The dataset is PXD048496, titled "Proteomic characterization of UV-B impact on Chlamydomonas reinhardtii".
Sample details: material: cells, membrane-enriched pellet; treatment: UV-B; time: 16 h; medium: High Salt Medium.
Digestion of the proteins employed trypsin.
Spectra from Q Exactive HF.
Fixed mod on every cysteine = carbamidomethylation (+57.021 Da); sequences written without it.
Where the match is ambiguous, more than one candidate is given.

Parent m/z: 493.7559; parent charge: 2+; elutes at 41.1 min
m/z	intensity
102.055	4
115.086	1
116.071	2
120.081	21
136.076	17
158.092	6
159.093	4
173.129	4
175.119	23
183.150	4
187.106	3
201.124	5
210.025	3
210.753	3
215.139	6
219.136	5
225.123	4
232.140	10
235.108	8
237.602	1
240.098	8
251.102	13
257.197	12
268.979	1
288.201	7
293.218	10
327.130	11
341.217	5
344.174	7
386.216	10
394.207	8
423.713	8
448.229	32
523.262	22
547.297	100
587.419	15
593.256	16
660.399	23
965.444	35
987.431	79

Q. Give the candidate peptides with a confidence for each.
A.
#1 [-17.0265]-QQSIVSWR (confidence 95%)

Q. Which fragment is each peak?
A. y1-NH3 at 158.092 | imm. W at 159.093 | y1 at 175.119 | b2 at 240.098 | b3 at 327.130 | y2-NH3 at 344.174 | y3 at 448.229 | y4 at 547.297